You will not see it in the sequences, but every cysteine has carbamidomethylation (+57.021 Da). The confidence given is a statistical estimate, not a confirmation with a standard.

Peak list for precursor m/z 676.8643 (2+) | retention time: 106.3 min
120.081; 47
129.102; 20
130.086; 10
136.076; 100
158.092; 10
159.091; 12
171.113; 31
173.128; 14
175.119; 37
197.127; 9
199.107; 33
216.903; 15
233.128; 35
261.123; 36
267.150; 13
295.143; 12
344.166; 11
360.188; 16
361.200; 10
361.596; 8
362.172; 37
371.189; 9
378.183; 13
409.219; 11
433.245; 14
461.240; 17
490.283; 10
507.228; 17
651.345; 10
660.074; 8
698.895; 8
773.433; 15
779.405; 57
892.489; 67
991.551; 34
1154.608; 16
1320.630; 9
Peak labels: 136.08 -> immonium Y; 892.49 -> y(8); 779.41 -> y(7); 362.17 -> b(3); 175.12 -> y(1); 261.12 -> int PY; 233.13 -> int PY-CO; 991.55 -> y(9); 199.11 -> b(2); 171.11 -> a(2); 461.24 -> b(4); 360.19 -> int PYV; 433.25 -> a(4); 409.22 -> y(3); 651.35 -> y(5); 158.09 -> y(1)-NH3
Rank 1: TPYVIGALEYAR
Estimated confidence: very strong, 99%
Modified residues: none | Error: +0.3 ppm | Backbone bonds with an ion: 7 of 11 | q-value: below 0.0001 | Residues the ladder does not order: T1-P2, G6-A7, L8-E9, Y10-A11

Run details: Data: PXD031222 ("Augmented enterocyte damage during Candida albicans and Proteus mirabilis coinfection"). Species listed for the study: Candida albicans and Proteus mirabilis HI4320. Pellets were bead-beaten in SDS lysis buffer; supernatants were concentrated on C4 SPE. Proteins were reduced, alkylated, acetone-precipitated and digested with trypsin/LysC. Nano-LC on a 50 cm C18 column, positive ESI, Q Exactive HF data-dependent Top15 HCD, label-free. Protease used: trypsin. The instrument used was Q Exactive HF.